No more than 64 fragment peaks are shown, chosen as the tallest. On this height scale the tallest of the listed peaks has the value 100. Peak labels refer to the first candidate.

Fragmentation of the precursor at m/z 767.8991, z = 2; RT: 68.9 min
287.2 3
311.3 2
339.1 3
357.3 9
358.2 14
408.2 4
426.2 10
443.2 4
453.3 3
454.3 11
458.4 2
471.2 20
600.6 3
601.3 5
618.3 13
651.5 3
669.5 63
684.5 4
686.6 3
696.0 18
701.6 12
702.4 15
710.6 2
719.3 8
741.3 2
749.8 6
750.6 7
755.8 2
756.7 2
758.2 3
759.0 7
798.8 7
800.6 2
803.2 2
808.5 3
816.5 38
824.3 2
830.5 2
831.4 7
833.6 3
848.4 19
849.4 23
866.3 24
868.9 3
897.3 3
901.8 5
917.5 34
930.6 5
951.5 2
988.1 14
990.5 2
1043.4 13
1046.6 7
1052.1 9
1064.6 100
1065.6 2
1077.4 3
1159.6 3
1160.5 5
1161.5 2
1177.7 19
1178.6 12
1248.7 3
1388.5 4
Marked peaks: 357.3 [y3]; 458.4 [y4]; 669.5 [y6]; 816.5 [y7]; 917.5 [y8]; 1064.6 [y9]; 1177.7 [y10]; 1248.7 [y11]; 710.6 [y13++]; 287.2 [b3]; 358.2 [b4]; 471.2 [b5]; 618.3 [b6]; 719.3 [b7]; 866.3 [b8]; 1077.4 [b10]; 1178.6 [b11]; 1046.6 [y9-H2O]; 1159.6 [y10-H2O]; 701.6 [y13-H2O++]; 453.3 [b5-H2O]; 454.3 [b5-NH3]; 601.3 [b6-NH3]; 702.4 [b7-NH3]; 848.4 [b8-H2O]; 849.4 [b8-NH3]; 1160.5 [b11-H2O]; 443.2 [a5]; 759.0 [p-H2O++]; 1065.6 [y9 iso1]
Possible peptides:
#1 DGNAIFTFPNTPIK: firm
PTMs: none
Calculated mass: 1533.7827 Da
Precursor mass error: +0.6 ppm
Explained intensity: 75%

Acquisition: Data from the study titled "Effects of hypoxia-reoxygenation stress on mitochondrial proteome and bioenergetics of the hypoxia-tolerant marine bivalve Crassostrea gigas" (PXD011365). Taxon: Magallana gigas. Conditions of this sample: material: gill mitochondria. Protease: trypsin. Dissociation method: CID. Fragment m/z values are accurate only to about 0.5.